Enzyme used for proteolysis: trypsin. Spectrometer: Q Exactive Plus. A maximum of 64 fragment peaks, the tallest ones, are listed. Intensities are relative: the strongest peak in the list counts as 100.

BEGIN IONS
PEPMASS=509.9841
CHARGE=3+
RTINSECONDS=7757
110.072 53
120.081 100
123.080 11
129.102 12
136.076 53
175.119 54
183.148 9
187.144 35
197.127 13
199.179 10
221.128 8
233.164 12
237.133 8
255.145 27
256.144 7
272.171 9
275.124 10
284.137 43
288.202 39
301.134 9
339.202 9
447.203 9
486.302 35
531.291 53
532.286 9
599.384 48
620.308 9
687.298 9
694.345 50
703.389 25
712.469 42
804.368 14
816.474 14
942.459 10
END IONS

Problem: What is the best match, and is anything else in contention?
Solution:
* VHPIQQILITLPR, probability 99%

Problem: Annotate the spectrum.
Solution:
imm H: 110.07
y1: 175.12
b2: 237.13
y2-NH3: 255.15
y2: 272.17
PIQ internal: 339.20
y4: 486.30
y5: 599.38
b6: 703.39
y6: 712.47
b7: 816.47

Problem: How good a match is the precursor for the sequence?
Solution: Computed m/z 509.9838, giving +0.5 ppm error.

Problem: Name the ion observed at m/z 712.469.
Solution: m/z 712.469 is y6: the last 6 residues (LITLPR), charge 1+.

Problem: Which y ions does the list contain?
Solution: y1, y2, y4, y5 and y6.